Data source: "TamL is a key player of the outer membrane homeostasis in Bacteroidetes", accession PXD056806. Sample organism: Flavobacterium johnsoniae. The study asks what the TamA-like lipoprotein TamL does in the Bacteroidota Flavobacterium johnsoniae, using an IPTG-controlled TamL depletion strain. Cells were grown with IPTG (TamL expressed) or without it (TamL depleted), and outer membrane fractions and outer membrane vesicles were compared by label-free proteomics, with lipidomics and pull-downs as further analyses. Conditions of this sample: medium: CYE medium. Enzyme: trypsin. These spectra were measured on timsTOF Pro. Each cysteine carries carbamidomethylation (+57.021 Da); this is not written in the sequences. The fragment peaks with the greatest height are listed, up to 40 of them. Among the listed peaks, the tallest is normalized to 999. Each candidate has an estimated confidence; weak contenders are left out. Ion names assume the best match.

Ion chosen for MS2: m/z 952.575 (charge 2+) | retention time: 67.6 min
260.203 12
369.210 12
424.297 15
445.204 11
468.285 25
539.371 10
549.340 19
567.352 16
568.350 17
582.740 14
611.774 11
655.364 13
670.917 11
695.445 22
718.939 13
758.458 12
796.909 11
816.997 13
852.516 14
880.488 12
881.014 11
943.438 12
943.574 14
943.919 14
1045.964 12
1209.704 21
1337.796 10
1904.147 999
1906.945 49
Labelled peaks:
y11	1209.704
y12	1337.796
y13(2+)	718.939
y15(2+)	816.997
y16(2+)	852.516
b4	369.210
b5	468.285
b6	567.352
b7	695.445
b15(2+)	758.458
b6-18	549.340
p-18(2+)	943.574
p	1904.147
Sequence: VTAPVVKPAVIEPITEIK
Posterior probability: 90%
Modifications: none
Molecular formula: C89H154N20O25
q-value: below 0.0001
Protein match: Uncharacterized protein (SAMN05444388_102164, A0A1M5ILU5)
Protein positions: 91-108
Protein's organism: Flavobacterium johnsoniae
Order taken from the database: V1-T2, P8-T15, E16-K18